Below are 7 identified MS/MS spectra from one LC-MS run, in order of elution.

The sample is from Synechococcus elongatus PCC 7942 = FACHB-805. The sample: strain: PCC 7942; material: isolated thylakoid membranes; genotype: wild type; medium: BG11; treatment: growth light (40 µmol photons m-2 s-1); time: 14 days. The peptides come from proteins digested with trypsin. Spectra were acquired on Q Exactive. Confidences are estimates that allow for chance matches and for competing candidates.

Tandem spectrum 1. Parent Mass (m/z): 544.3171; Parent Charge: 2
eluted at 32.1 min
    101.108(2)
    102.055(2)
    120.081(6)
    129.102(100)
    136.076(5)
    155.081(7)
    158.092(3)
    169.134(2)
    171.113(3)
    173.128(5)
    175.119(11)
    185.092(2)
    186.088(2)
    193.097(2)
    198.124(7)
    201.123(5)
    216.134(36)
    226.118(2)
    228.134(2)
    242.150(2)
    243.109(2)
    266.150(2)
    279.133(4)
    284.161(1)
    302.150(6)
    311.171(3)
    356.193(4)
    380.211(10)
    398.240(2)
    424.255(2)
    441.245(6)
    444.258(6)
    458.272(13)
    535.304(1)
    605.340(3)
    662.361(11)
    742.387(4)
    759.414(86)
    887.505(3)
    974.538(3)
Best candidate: ISKPGFPSVR, 0.99
Matched peaks: 101.108 = imm(K), 120.081 = imm(F), 155.081 = int. PG, 158.092 = y1-17, 173.128 = a2, 175.119 = y1, 185.092 = int. PS, 198.124 = int. SK-18, 201.123 = b2, 216.134 = int. SK, 242.150 = b5(2+), 266.150 = int. PSV-18, 284.161 = int. PSV, 302.150 = int. PGF, 380.211 = y7(2+), 441.245 = y4-17, 444.258 = y8(2+), 458.272 = y4, 605.340 = y5, 662.361 = y6, 742.387 = y7-17, 759.414 = y7, 887.505 = y8, 974.538 = y9

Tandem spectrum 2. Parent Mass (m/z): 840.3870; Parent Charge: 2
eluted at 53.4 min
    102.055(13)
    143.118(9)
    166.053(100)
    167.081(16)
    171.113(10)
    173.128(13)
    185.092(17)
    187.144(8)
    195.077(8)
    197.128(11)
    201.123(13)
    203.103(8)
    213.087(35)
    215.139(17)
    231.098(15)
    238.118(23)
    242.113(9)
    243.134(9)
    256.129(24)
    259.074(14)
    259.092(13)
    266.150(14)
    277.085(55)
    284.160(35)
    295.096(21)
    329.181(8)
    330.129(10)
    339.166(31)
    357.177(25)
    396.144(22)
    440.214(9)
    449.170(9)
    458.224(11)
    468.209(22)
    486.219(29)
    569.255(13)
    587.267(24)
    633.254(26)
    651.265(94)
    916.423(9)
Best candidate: LTSIEEADGIPSATEM(ox), 0.90
Matched peaks: 102.055 = imm(E), 143.118 = int. GI-28, 166.053 = y1, 167.081 = int. PS-18, 171.113 = int. GI, 173.128 = int. SI-28, 185.092 = int. PS, 187.144 = a2, 197.128 = b2-18, 201.123 = int. SI, 215.139 = b2, 231.098 = y2-64, 238.118 = int. PSA-18, 243.134 = int. IE, 256.129 = int. PSA, 259.092 = int. EE, 277.085 = y2-18, 284.160 = b3-18, 295.096 = y2, 330.129 = int. EEA, 357.177 = int. ADGI, 396.144 = y3, 449.170 = y4-18, 486.219 = int. PSATE, 587.267 = y6-64, 633.254 = y6-18, 651.265 = y6, 916.423 = b9

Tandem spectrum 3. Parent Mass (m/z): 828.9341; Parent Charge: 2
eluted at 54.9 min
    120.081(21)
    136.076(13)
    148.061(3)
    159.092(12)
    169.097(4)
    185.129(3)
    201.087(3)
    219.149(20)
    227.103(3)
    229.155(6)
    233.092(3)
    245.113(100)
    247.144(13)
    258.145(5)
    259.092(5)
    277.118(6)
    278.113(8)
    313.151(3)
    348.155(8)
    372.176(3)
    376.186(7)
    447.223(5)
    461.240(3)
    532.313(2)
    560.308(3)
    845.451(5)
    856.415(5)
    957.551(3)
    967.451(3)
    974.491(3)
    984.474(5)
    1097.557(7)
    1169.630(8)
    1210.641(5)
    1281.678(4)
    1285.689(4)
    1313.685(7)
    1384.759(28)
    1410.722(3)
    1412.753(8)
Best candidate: VFEALIQRPDGSVPE, 0.99
Matched peaks: 120.081 = imm(F), 148.061 = y1, 185.129 = int. AL, 201.087 = int. EA, 219.149 = a2, 227.103 = y2-18, 245.113 = y2, 247.144 = b2, 277.118 = int. FE, 348.155 = int. FEA, 376.186 = b3, 447.223 = b4, 461.240 = int. FEAL, 532.313 = a5, 560.308 = b5, 856.415 = y8, 957.551 = b8, 967.451 = y9-17, 984.474 = y9, 1097.557 = y10, 1169.630 = b10, 1210.641 = y11, 1281.678 = y12, 1285.689 = a12, 1313.685 = b12, 1384.759 = a13, 1410.722 = y13, 1412.753 = b13

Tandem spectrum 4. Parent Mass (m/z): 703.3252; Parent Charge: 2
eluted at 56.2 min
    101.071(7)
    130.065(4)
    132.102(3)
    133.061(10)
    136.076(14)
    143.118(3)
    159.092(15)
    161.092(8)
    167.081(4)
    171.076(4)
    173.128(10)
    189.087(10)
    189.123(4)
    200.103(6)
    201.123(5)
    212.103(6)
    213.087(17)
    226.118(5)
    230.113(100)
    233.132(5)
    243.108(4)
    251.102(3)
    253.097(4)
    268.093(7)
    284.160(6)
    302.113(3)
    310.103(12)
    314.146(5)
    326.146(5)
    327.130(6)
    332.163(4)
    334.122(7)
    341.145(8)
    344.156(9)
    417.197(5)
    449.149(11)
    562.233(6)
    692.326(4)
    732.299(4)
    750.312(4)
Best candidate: TSIDWM(ox)IAQNPN, 0.98
Matched peaks: 101.071 = imm(Q), 133.061 = y1, 159.092 = imm(W), 161.092 = a2, 171.076 = b2-18, 173.128 = int. SI-28, 189.087 = b2, 200.103 = int. AQ, 201.123 = int. SI, 212.103 = y2-18, 213.087 = y2-17, 230.113 = y2, 243.108 = int. QN, 284.160 = b3-18, 302.113 = int. DW, 314.146 = int. AQN, 326.146 = y3-18, 327.130 = y3-17, 332.163 = int. M(ox)IA, 334.122 = int. WM(ox), 344.156 = y3, 417.197 = b4, 449.149 = int. DWM(ox), 562.233 = int. IDWM(ox), 732.299 = b6-18, 750.312 = b6

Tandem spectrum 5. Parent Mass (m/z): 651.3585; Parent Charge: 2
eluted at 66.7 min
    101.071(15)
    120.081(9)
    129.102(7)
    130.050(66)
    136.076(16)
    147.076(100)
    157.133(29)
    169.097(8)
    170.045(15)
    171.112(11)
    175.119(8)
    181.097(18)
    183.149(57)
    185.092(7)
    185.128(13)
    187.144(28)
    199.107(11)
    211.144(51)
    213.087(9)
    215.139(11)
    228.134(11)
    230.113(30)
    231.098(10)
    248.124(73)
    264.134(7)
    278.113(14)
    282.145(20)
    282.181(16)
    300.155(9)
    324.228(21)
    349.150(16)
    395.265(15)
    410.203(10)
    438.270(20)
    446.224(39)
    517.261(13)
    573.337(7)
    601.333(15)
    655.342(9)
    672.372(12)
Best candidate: ALPLLNYAPTTQ, 0.99
Matched peaks: 101.071 = imm(Q), 130.050 = y1-17, 136.076 = imm(Y), 147.076 = y1, 157.133 = a2, 169.097 = int. AP, 171.112 = int. PT-28, 181.097 = int. PT-18, 183.149 = int. LP-28, 185.128 = b2, 199.107 = int. PT, 211.144 = int. LP, 228.134 = int. LN, 230.113 = y2-18, 231.098 = y2-17, 248.124 = y2, 278.113 = int. NY, 282.145 = int. PTT-18, 282.181 = b3, 300.155 = int. PTT, 324.228 = int. LPL, 349.150 = int. NYA, 395.265 = b4, 438.270 = int. PLLN, 446.224 = y4, 517.261 = y5, 601.333 = int. PLLNY, 672.372 = int. PLLNYA

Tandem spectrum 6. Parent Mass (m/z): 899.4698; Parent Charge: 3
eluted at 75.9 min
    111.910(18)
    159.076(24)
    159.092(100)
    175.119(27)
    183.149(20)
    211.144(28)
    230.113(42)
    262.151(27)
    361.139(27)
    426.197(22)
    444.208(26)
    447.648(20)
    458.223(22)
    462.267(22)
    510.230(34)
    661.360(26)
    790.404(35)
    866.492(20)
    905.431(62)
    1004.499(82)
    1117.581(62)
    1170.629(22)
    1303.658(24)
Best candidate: TGAVDLPLVPAGSNTWIVDEAQSLSR, 0.99
Matched peaks: 159.076 = b2, 159.092 = imm(W), 175.119 = y1, 183.149 = int. LP-28, 211.144 = int. LP, 230.113 = b3, 262.151 = y2, 426.197 = b5-18, 444.208 = b5, 462.267 = y4, 661.360 = y6, 790.404 = y7, 866.492 = b9, 905.431 = y8, 1004.499 = y9, 1117.581 = y10, 1303.658 = y11

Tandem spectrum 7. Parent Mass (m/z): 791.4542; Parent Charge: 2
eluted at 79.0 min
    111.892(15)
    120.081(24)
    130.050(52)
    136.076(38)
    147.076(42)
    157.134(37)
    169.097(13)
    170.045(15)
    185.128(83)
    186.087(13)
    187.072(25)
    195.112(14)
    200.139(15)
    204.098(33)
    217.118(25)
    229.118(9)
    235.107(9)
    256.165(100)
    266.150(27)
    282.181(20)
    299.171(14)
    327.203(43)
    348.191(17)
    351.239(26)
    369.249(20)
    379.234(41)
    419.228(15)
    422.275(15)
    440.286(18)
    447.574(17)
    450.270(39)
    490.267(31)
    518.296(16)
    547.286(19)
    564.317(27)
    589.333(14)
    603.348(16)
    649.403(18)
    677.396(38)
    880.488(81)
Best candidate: AIALAYVPPALANLGQ, 0.99
Matched peaks: 130.050 = y1-17, 136.076 = imm(Y), 147.076 = y1, 157.134 = a2, 169.097 = int. PA, 185.128 = b2, 186.087 = y2-18, 187.072 = y2-17, 195.112 = int. PP, 204.098 = y2, 235.107 = int. AY, 256.165 = b3, 266.150 = int. PPA, 282.181 = int. PAL, 299.171 = y3-18, 348.191 = int. LAY, 351.239 = b4-18, 369.249 = b4, 379.234 = int. PPAL, 419.228 = int. ALAY, 422.275 = b5-18, 440.286 = b5, 450.270 = int. PPALA, 564.317 = int. PPALAN, 603.348 = b6, 880.488 = y9